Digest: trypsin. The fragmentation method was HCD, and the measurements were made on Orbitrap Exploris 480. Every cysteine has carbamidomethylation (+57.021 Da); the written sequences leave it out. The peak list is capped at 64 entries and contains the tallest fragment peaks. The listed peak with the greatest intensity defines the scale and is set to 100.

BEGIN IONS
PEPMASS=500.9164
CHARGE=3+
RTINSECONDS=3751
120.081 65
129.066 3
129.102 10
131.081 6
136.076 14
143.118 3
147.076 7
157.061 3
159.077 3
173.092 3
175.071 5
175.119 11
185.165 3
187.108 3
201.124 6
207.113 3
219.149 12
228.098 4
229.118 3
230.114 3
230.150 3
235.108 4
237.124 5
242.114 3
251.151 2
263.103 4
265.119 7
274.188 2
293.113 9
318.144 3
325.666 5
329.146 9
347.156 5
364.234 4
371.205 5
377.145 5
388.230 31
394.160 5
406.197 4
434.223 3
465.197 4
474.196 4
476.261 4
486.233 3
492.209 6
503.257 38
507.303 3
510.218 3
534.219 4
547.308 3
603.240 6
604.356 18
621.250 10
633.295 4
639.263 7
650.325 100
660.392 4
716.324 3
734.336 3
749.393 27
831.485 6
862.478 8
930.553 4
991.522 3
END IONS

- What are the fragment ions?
  y1: 175.119
y2: 274.188
y3: 388.230
y4: 503.257
y5: 650.325
y5^2+: 325.666
y6: 749.393
y7: 862.478
y8: 991.522
b2: 175.071
b4: 347.156
b5: 510.218
b6: 639.263
y3-17: 371.205
y4-17: 486.233
y5-17: 633.295
b2-18: 157.061
b3-18: 228.098
b4-18: 329.146
b5-18: 492.209
b6-18: 621.250
b7-18: 734.336
a2: 147.076
int(SA-28): 131.081
int(SA): 159.077
int(AT): 173.092
int(FD-28): 235.108
int(TY-28): 237.124
int(FD): 263.103
int(TY): 265.119
int(YE): 293.113
int(FDN): 377.145
int(TYE): 394.160
int(YEL): 406.197
int(ATYE): 465.197
immonium F: 120.081
immonium Y: 136.076

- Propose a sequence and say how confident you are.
  SSATYELVFDNVR
Assignment confidence: high, 99%

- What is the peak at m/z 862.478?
  m/z 862.478 is due to y7, that is, the last 7 residues (LVFDNVR), charge 1+.

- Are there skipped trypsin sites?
  There are none.

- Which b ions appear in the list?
  b2, b4, b5 and b6.